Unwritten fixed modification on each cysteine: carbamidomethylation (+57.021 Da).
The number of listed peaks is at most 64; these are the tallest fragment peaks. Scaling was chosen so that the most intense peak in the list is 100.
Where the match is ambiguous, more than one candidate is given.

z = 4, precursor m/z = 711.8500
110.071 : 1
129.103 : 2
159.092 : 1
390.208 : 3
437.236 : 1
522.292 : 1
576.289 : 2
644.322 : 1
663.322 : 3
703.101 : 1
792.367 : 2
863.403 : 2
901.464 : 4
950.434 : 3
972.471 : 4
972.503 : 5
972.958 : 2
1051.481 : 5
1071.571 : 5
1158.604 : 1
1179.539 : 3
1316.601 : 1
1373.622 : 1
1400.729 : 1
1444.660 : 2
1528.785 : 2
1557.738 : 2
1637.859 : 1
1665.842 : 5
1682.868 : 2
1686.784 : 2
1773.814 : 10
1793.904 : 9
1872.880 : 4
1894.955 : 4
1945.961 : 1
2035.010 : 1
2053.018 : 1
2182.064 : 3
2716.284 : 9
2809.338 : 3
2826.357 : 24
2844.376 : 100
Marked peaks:
110.071	imm(H)
159.092	imm(W)
390.208	y4
576.289	y5
644.322	b11²⁺
663.322	y6
792.367	y7
863.403	y8
901.464	b7
950.434	y9
972.471	y19²⁺
972.503	b8
1051.481	y10
1071.571	b9
1158.604	b10
1179.539	y11
1316.601	y12
1373.622	y13
1400.729	b12
1444.660	y14
1528.785	b14
1557.738	y15
1637.859	a15
1665.842	b15
1686.784	y16
1773.814	y17
1793.904	b16
1872.880	y18
1894.955	b17
2035.010	b19-H2O
2053.018	b19
2182.064	b20
2716.284	y25
2844.376	precursor
Suggested sequence: KNNRQPYAVSELAGHQTSAESWGTGR (prob. 99%)
Monoisotopic mass: 2843.3699 Da | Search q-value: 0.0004 | Protein: Large ribosomal subunit protein uL4 (RPL4, P36578) | Position in protein: 46-71 | Species: Homo sapiens | Observed mass: 2843.371 Da | Residues whose order the peaks leave open: N2-Y7, G23-R26

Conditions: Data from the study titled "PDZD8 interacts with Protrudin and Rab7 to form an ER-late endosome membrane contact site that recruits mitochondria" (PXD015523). The sample was obtained from Homo sapiens. Sample details: strain: HCT116; material: cells; treatment: DSP crosslinking; extract: immunoprecipitation, on-bead tryptic digest. Proteolytic enzyme: trypsin. Which instrument? Q Exactive Plus. The software merged each recognised isotope cluster into one peak at charge 1.